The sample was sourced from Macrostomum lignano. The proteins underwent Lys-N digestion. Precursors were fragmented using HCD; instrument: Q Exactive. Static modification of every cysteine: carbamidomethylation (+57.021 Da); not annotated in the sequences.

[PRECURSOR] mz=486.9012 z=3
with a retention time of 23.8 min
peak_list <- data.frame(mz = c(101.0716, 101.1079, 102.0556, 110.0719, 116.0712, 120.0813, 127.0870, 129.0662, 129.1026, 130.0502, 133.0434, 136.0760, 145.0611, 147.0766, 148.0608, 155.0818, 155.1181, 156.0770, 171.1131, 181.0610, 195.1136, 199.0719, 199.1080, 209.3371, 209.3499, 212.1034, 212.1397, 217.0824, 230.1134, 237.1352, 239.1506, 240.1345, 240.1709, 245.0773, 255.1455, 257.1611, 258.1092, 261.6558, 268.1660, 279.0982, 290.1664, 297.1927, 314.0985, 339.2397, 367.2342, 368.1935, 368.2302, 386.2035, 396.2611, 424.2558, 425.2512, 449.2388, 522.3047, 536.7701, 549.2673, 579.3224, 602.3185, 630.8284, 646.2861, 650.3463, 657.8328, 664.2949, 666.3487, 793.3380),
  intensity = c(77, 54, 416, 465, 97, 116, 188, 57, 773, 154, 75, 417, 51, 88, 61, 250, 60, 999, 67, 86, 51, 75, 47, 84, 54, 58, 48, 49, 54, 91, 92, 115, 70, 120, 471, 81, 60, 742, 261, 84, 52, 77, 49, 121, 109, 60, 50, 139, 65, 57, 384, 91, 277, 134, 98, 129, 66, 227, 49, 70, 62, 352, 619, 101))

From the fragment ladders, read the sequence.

Precursor (3+) at m/z 486.9012: neutral mass 1457.682 Da.

Reading from the C-terminal end, the y series starts at water plus a proton (19.018):
y1 156.0770: +137.0592 = H
y2 255.1455: +99.0685 = V
y3 368.2302: +113.0847 = L/I
y4 425.2512: +57.0210 = G
y5 522.3047: +97.0535 = P
y6 579.3224: +57.0177 = G
The last y ion falls 879.37 short of MH+, which corresponds to a gap of unknown composition

Start at 1.007 (a proton) and follow the b series from the N-terminus:
b2 257.1611: +256.1538 = possibly K + Q
b3 386.2035: +129.0424 = E
b4 549.2673: +163.0638 = Y
b5 664.2949: +115.0276 = D
b6 793.3380: +129.0431 = E

The complement of y 579.3224 lies 87.04 from b 793.3380: S

These singly charged ions give only part of the sequence: <gap 256.1538>EYDESGPGLVH. Each L may be isoleucine.

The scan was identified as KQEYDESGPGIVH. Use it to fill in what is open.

- KQ: calculated 256.154, observed 256.1538
Whole peptide: calculated 1457.679 Da, measured 1457.682.

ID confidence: very high
Fragment assignments:
immonium Q 101.0716
a1 101.1079
immonium E 102.0556
immonium H 110.0719
internal GP-28 127.0870
immonium Y 136.0760
internal SG 145.0611
internal GP 155.0818
y1 156.0770
internal GI 171.1131
internal ES-18 199.0719
internal GPG 212.1034
internal ES 217.0824
internal QE-28 230.1134
y2-18 237.1352
b2-18 239.1506
b2-17 240.1345
internal DE 245.0773
y2 255.1455
b2 257.1611
internal QE 258.1092
y5(2+) 261.6558
internal PGI 268.1660
internal YD 279.0982
y6(2+) 290.1664
internal PGIV 367.2342
b3-18 368.1935
y3 368.2302
b3 386.2035
y4 425.2512
y5 522.3047
b4 549.2673
y6 579.3224
b5-18 646.2861
b5 664.2949
b6 793.3380